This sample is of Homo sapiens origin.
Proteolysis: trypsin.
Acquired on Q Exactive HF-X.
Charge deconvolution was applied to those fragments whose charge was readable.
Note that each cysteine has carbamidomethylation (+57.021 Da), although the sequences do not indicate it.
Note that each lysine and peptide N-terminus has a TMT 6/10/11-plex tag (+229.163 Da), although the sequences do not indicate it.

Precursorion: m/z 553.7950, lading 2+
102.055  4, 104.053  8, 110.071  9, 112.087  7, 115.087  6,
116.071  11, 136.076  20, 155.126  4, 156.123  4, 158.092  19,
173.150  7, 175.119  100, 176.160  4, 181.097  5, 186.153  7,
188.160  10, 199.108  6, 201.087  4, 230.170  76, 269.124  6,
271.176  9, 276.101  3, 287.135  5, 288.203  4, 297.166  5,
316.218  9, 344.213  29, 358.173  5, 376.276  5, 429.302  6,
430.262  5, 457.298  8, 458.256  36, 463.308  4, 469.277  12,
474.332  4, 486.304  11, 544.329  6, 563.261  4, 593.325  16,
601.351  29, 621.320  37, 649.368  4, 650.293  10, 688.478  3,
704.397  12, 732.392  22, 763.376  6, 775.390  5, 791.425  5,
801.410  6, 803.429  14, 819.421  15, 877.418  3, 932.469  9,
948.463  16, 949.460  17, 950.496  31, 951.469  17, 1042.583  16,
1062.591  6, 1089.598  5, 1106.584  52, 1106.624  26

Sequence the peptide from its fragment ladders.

The precursor ion at m/z 553.7950 carries charge 2+, so its neutral mass is 1105.575 Da.

Here is the y series, read from the C-terminus and starting from water plus a proton (19.018):
y1 175.119: +156.101 = R
y ion 563.261: +388.142 = a gap, not read here
y ion 650.293: +87.032 = S
y ion 763.376: +113.083 = L/I
Spacing between the final y ion and MH+: 343.21 = N with the terminal +229.16

For the b series, read from the N-terminus and start from a proton (1.007):
b1 344.213: +343.206 = N with the terminal +229.16
b2 457.298: +113.085 = L/I
b3 544.329: +87.031 = S
b4 601.351: +57.022 = G
b5 732.392: +131.041 = M
b6 803.429: +71.037 = A
b7 932.469: +129.040 = E
Step from the last b ion to MH+ less water: 156.10 = R

The sequence assigned to this spectrum is NLSGMAER, and its computed mass is 1105.575 Da. The mass differences alone cannot distinguish L from I.

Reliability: 99%
Ion assignments: y1 at 175.119 | y5 at 563.261 | y6 at 650.293 | y7 at 763.376 | b1 at 344.213 | b2 at 457.298 | b3 at 544.329 | b4 at 601.351 | b5 at 732.392 | b6 at 803.429 | b7 at 932.469 | y1-NH3 at 158.092 | y2-NH3 at 287.135 | y3-NH3 at 358.173 | a1 at 316.218 | a2 at 429.302 | a5 at 704.397 | precursor at 1106.584 | int SGM at 276.101 | Imm-E at 102.055 | Imm-M at 104.053 | Imm-R-NH3 at 112.087 | tag ion at 230.170